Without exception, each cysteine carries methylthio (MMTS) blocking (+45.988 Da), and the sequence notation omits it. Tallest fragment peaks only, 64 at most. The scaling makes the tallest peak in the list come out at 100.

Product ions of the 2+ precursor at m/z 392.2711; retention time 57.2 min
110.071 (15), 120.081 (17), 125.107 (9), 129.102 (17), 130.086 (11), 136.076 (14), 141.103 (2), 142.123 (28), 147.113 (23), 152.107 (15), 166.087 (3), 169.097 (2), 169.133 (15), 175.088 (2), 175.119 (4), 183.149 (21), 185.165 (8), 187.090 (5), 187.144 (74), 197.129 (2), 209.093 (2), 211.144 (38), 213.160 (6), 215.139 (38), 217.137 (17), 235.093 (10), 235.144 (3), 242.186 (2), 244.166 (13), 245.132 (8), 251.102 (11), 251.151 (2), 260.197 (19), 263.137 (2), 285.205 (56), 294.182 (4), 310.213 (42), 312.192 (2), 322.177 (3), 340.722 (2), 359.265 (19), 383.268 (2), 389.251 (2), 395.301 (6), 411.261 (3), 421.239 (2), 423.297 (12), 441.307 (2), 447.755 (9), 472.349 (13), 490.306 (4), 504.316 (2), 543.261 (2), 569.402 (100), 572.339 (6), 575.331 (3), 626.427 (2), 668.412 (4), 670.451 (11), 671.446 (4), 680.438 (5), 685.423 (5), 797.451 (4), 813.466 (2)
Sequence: LTPLVLK, fairly confident, 90%
Molecular formula: C38H70N8O9; Monoisotopic mass: 782.5266 Da; Observed mass: 782.528 Da
Peak assignments:
129.102 → y(1)-18
130.086 → y(1)-17
147.113 → y(1)
183.149 → internal-PL-28
185.165 → internal-LV-28
187.144 → a(2)
197.129 → b(2)-18
211.144 → internal-PL
213.160 → internal-LV
215.139 → b(2)
242.186 → y(2)-18
260.197 → y(2)
285.205 → y(5)^2
294.182 → b(3)-18
310.213 → internal-PLV
312.192 → b(3)
359.265 → y(3)
383.268 → p-18^2
411.261 → internal-TPLV
423.297 → internal-PLVL
472.349 → y(4)
569.402 → y(5)
670.451 → y(6)

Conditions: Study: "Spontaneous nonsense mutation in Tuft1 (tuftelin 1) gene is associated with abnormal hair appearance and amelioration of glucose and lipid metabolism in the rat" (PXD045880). Species: Rattus norvegicus. The sample: strain: BXH6 recombinant inbred; material: liver; genotype: Tuft1 nonsense mutant. Digestion protease: trypsin. Fragmentation: HCD; instrument: Orbitrap Exploris 480.